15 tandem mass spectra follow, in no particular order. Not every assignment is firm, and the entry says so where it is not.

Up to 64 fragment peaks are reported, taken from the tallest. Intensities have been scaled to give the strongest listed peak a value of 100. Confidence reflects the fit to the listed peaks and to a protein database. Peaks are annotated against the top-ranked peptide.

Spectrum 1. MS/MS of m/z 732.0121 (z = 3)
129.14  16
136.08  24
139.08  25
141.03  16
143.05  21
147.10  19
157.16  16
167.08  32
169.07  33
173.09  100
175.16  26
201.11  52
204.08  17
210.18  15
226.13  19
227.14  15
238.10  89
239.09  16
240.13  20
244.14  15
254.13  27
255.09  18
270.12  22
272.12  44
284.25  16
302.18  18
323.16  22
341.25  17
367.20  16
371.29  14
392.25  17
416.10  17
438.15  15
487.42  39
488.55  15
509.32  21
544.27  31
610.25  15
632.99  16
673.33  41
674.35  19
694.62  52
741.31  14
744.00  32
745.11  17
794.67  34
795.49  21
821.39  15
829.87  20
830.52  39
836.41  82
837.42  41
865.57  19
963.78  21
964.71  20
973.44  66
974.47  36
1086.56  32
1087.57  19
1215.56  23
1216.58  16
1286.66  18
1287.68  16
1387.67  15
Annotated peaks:
- 136.08: imm. Y
- 157.16: y1-H2O
- 173.09: a2
- 175.16: y1
- 201.11: b2
- 254.13: y2-H2O
- 270.12: b3-H3PO4
- 272.12: y2
- 341.25: y3-H2O
- 367.20: b4-H3PO4
- 416.10: y4
- 438.15: b5-H3PO4
- 487.42: y8(2+)
- 509.32: b6-H3PO4
- 544.27: y5
- 673.33: y6
- 674.35: y6+i
- 694.62: y12(2+)
- 744.00: y13(2+)
- 794.67: y14(2+)
- 829.87: y15(2+)
- 836.41: y7
- 837.42: y7+i
- 865.57: y16(2+)
- 973.44: y8
- 974.47: y8+i
- 1086.56: y9
- 1087.57: y9+i
- 1215.56: y10
- 1216.58: y10+i
- 1286.66: y11
- 1287.68: y11+i
- 1387.67: y12
Call: SLS[+79.9663]PAATVTAELHYEQGSPR (0.95)
PTMs: phosphorylation on S3; Theoretical neutral mass: 2193.0103 Da; Observed mass: 2193.014 Da; Stretches of unproven order: S1-L2, S3-P4, G17-S18

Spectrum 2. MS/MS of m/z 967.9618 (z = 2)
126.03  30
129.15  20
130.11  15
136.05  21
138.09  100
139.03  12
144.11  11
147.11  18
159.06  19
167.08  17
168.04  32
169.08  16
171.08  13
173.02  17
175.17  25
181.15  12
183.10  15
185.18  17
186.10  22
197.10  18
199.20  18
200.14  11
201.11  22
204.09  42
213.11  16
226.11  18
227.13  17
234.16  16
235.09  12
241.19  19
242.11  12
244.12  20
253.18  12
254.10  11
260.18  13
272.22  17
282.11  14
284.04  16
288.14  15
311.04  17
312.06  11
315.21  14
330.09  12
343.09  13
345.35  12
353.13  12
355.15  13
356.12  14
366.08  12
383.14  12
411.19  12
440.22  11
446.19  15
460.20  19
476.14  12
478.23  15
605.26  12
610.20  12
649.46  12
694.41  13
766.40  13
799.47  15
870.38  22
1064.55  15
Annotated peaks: no ion series assigned
Call: unassigned
Observed mass: 1933.909 Da

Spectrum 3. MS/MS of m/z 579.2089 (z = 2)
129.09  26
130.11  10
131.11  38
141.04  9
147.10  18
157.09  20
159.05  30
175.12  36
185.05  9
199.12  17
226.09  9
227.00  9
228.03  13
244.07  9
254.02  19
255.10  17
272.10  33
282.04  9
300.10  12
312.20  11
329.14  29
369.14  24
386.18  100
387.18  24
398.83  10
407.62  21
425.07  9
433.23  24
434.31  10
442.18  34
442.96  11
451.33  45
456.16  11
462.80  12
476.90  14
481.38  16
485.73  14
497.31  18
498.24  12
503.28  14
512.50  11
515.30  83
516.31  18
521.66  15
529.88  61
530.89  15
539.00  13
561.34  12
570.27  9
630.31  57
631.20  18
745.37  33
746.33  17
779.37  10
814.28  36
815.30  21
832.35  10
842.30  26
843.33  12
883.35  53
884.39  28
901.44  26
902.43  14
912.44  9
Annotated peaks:
- 131.11: a2
- 141.04: b2-H2O
- 157.09: y1-H2O
- 159.05: b2
- 175.12: y1
- 228.03: b3-H2O
- 272.10: y2
- 312.20: y3-NH3
- 329.14: y3
- 369.14: y4-NH3
- 386.18: y4
- 387.18: y4+i
- 451.33: y9-H3PO4(2+)
- 515.30: y5
- 516.31: y5+i
- 529.88: p-H3PO4(2+)
- 570.27: p-H2O(2+)
- 630.31: y6
- 631.20: y6+i
- 745.37: y7
- 746.33: y7+i
- 814.28: y8-H3PO4
- 815.30: y8-H3PO4+i
- 901.44: y9-H3PO4
- 902.43: y9-H3PO4+i
- 912.44: y8
Call: ASSS[+79.9663]DDEGGPR (0.75) or ASS[+79.9663]SDDEGGPR (0.20)
Observed mass: 1156.403 Da

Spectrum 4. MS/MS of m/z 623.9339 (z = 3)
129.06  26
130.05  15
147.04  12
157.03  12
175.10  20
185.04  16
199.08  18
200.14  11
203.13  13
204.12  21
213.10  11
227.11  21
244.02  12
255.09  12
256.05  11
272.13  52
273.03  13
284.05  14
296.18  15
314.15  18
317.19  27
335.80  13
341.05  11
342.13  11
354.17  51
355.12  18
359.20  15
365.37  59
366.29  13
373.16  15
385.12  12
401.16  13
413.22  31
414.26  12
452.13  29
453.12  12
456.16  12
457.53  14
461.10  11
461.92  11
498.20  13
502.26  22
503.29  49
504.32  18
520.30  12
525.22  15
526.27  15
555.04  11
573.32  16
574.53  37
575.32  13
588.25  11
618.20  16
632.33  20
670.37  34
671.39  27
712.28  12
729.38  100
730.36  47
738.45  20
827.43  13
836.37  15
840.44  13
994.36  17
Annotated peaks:
- 129.06: y1-H2O
- 147.04: y1
- 204.12: y2
- 317.19: y3
- 354.17: b4-H3PO4
- 365.37: y7(2+)
- 452.13: b4
- 453.12: b4+i
- 503.29: y5
- 504.32: y5+i
- 574.53: y11(2+)
- 632.33: y6
- 729.38: y7
- 730.36: y7+i
- 840.44: y8-H2O
- 994.36: b10-H2O
Call: GRGT[+79.9663]PSSSDSEPEGELGK (0.85)
PTMs: phosphorylation on T4; Theoretical neutral mass: 1868.7789 Da; Observed mass: 1868.780 Da; Stretches of unproven order: G1-T4, P5-S7, S8-E11, G14-E15

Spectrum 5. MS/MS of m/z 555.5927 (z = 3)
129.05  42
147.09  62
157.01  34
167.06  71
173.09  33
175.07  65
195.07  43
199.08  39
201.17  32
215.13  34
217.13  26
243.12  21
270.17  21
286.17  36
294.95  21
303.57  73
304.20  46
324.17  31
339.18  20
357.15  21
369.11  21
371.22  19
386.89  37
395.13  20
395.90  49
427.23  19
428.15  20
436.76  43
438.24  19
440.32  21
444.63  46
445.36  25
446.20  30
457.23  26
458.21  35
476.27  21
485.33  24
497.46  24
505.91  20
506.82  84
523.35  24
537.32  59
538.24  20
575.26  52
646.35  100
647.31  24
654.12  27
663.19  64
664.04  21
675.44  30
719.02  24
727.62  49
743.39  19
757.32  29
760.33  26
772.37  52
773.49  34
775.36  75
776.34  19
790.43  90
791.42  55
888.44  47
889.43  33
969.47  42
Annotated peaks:
- 147.09: y1 or a2
- 175.07: b2
- 286.17: b3-H2O or y2-NH3
- 304.20: b3
- 440.32: y3
- 444.63: y7(2+)
- 476.27: a5
- 485.33: y8-H2O(2+)
- 523.35: p-H3PO4(3+)
- 537.32: y4
- 538.24: y4+i
- 760.33: b14(2+)
- 791.42: y6
- 888.44: y7
- 889.43: y7+i
Call: SSESLSSVPSS[+79.9663]PHRK (0.90) or SSESLSSVPS[+79.9663]SPHRK (0.05)
PTMs: phosphorylation on S11; Theoretical neutral mass: 1663.7567 Da; Observed mass: 1663.756 Da; Stretches of unproven order: S4-V8, S10-S11, H13-R14

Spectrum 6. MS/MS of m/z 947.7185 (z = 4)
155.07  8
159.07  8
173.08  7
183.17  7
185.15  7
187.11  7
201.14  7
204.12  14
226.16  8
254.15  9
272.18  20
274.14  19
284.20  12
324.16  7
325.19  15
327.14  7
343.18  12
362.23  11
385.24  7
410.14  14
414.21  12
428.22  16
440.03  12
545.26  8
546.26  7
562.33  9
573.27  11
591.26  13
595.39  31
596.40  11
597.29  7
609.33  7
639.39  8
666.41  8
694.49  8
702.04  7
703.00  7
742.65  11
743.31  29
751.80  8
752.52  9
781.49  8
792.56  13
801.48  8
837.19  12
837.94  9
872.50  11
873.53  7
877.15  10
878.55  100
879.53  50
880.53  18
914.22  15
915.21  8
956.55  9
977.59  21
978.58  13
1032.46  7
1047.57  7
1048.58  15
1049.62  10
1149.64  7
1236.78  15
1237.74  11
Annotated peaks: no ion series assigned
Call: unidentified
Observed mass: 3786.845 Da

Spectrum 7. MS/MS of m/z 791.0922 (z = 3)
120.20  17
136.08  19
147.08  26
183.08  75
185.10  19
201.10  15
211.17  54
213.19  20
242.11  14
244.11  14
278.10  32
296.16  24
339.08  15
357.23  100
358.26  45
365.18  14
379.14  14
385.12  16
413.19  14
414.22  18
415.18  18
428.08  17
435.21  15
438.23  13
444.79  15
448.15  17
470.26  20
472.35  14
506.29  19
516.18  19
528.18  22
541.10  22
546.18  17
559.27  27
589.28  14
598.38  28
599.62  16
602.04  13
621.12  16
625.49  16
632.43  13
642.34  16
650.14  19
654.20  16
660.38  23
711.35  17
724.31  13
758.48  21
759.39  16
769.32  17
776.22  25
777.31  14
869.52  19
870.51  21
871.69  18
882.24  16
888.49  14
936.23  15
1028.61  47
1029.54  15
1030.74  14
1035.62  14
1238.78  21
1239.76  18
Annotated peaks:
- 120.20: imm. F
- 147.08: y1
- 185.10: a2
- 213.19: b2
- 242.11: y2-H2O
- 357.23: y3
- 470.26: y4
- 598.38: y6
- 711.35: y7
- 724.31: b14-H3PO4(2+)
- 776.22: b7
- 777.31: b7+i
- 888.49: b9-H3PO4 or y17-H2O(2+)
- 1028.61: y10
- 1029.54: y10+i
- 1035.62: b10-H3PO4
- 1238.78: y12
- 1239.76: y12+i
Call: VIST[+79.9663]PPTPIFPISDDIGAIPIK (0.55) or VISTPPT[+79.9663]PIFPISDDIGAIPIK (0.30) or VIS[+79.9663]TPPTPIFPISDDIGAIPIK (0.15)
Observed mass: 2370.255 Da

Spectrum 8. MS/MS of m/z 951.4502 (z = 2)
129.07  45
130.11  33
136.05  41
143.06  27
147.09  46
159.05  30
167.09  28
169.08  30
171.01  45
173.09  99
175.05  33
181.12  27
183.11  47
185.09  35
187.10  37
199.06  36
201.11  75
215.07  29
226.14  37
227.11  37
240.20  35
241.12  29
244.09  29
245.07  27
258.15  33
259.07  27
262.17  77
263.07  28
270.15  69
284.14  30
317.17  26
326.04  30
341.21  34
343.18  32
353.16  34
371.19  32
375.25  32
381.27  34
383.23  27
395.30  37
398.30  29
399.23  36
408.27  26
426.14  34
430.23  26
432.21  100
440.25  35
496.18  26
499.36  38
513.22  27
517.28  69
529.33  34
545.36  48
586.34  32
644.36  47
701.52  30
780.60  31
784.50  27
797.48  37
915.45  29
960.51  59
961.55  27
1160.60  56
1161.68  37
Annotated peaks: no ion series assigned
Call: unidentified
Observed mass: 1900.886 Da

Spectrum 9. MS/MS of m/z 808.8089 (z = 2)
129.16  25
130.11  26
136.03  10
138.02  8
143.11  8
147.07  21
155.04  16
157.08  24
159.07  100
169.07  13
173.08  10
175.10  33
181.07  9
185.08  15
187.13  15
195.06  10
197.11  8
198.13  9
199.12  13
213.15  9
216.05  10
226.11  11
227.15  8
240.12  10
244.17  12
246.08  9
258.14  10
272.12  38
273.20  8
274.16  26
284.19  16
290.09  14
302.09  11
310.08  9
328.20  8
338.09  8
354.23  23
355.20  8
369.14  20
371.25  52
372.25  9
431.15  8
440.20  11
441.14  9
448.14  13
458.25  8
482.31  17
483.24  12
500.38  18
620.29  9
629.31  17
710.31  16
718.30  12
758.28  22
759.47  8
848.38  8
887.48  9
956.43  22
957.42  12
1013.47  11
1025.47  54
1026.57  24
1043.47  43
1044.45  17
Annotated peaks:
- 147.07: a2
- 157.08: b2-H2O or y1-H2O
- 159.07: imm. W
- 175.10: y1 or b2
- 272.12: b3-H2O
- 274.16: y2
- 290.09: b3
- 354.23: y3-NH3
- 371.25: y3
- 372.25: y3+i
- 448.14: a4
- 458.25: b4-H2O
- 482.31: y4-H2O
- 500.38: y4
- 629.31: y5
- 758.28: y6
- 759.47: y6+i
- 887.48: y7
- 956.43: y8-H3PO4
- 957.42: y8-H3PO4+i
- 1043.47: y9-H3PO4
- 1044.45: y9-H3PO4+i
Call: SSDWSS[+79.9663]EEEEPVR (0.90) or SSDWS[+79.9663]SEEEEPVR (0.05)
PTMs: phosphorylation on S6; Theoretical neutral mass: 1615.6039 Da; Observed mass: 1615.603 Da; Stretches of unproven order: S1-D3, W4-S6, V12-R13

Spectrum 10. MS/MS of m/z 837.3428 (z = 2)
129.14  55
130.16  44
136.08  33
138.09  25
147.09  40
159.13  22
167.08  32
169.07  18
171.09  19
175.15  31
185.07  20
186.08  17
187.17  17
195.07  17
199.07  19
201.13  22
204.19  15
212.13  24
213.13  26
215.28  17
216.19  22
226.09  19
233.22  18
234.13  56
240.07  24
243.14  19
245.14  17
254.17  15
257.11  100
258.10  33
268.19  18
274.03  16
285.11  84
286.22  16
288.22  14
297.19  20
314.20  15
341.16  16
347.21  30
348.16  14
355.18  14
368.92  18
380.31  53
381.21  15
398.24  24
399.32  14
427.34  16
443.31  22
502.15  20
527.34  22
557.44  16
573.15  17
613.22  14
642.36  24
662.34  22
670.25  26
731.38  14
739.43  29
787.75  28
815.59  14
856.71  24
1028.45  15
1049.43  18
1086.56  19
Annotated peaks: no ion series assigned
Call: unassigned
Observed mass: 1672.671 Da

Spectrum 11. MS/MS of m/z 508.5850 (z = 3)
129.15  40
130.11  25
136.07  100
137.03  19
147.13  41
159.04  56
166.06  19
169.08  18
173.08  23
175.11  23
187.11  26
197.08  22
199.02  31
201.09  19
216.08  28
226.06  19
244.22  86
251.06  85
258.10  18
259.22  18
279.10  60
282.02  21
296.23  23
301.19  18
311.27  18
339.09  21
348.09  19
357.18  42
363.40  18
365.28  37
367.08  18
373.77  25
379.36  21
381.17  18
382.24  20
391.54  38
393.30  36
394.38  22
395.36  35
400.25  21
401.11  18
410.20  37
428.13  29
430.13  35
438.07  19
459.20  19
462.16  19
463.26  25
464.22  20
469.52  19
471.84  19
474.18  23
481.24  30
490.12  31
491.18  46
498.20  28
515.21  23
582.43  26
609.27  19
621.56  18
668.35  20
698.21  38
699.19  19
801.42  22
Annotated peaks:
- 129.15: y1-H2O
- 147.13: y1
- 159.04: a2
- 169.08: b2-H2O
- 187.11: b2
- 244.22: y2
- 301.19: b3
- 357.18: b7(2+)
- 400.25: y4-H3PO4
- 430.13: b4
- 491.18: y9(2+)
- 498.20: y4
- 609.27: y5-H2O
- 698.21: y6
- 699.19: y6+i
Call: SVNEILGLAESS[+79.9663]PK (0.75) or SVNEILGLAES[+79.9663]SPK (0.20)
Observed mass: 1522.733 Da

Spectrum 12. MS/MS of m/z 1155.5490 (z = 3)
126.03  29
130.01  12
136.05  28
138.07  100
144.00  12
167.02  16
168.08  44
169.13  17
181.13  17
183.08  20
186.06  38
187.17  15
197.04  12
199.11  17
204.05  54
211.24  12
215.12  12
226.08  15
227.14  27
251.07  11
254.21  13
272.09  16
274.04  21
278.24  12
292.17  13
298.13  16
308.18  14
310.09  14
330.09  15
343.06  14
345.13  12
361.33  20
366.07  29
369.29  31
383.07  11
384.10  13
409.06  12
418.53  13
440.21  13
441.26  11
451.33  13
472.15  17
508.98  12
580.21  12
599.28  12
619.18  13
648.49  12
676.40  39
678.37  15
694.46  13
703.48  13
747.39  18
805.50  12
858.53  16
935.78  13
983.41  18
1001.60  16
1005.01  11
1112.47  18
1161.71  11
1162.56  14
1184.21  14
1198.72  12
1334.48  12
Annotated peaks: no ion series assigned
Call: no confident match
Observed mass: 3463.625 Da

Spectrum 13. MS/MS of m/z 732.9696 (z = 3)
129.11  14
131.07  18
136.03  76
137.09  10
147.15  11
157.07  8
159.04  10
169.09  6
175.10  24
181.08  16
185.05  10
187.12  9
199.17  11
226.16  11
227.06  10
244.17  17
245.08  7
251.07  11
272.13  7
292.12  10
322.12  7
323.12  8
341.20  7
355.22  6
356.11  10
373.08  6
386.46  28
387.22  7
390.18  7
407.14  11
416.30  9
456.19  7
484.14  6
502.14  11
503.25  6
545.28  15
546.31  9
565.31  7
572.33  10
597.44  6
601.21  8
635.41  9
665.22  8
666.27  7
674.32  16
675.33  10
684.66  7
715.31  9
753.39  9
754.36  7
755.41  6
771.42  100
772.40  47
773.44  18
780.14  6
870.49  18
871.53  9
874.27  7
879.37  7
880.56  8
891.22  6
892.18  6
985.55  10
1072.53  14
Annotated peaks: no ion series assigned
Call: unidentified
Observed mass: 2195.887 Da

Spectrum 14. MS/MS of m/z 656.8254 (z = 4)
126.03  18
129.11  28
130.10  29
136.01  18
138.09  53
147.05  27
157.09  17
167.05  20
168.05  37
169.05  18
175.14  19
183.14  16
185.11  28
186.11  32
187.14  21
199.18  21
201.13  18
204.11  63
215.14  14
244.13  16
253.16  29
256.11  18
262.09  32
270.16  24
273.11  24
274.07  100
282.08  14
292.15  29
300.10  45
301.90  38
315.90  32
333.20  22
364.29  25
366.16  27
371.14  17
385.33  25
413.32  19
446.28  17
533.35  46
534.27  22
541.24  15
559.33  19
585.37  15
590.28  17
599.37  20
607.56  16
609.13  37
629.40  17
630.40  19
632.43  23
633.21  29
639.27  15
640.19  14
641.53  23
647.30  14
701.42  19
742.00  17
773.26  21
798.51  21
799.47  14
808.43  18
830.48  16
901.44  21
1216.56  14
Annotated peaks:
- 129.11: y1-H2O
- 130.10: y1-NH3
- 136.01: imm. Y
- 147.05: y1
- 167.05: y3(2+)
- 244.13: y2-H2O
- 253.16: b2-NH3
- 262.09: y2
- 270.16: b2
- 315.90: b6-H3PO4(2+) or y6(2+)
- 333.20: y3
- 364.29: b7-H3PO4(2+)
- 413.32: b7(2+)
- 446.28: y4 or b4-H2O
- 533.35: b5-H3PO4
- 534.27: b5-H3PO4+i
- 541.24: y5-H2O
- 559.33: y5
- 590.28: b11-H3PO4(2+)
- 609.13: b16-H3PO4(3+)
- 630.40: y6 or b6-H3PO4
- 632.43: p-H3PO4(4+)
- 639.27: b11(2+)
- 701.42: y7
- 798.51: b8-H3PO4
- 799.47: b8-H3PO4+i
- 830.48: y8
Call: LRPPS[+79.9663]PPAIMHYSEHEAALLADK isolated at M+1 (0.95)
PTMs: phosphorylation on S5; Theoretical neutral mass: 2622.2666 Da; Observed mass: 2623.272 Da (M+1 peak); Stretches of unproven order: L1-R2, P3-P7, A8-H11, Y12-H15

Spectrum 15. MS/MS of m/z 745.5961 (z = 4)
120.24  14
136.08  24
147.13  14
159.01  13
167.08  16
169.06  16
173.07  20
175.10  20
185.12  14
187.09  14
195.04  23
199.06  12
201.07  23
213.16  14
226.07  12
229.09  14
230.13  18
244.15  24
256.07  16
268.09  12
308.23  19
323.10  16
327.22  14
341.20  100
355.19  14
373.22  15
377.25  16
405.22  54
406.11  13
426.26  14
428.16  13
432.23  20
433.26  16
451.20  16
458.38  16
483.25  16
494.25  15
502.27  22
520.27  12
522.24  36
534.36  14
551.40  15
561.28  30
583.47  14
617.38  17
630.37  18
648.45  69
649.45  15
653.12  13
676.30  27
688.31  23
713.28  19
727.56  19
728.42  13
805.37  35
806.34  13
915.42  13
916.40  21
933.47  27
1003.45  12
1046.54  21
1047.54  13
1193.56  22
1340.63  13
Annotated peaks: no ion series assigned
Call: unknown
Observed mass: 2978.355 Da

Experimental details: The biological source of the sample is Mus musculus. For these measurements the instrument was Orbitrap Fusion Lumos. MS2 resolution: low (0.5 m/z tolerance).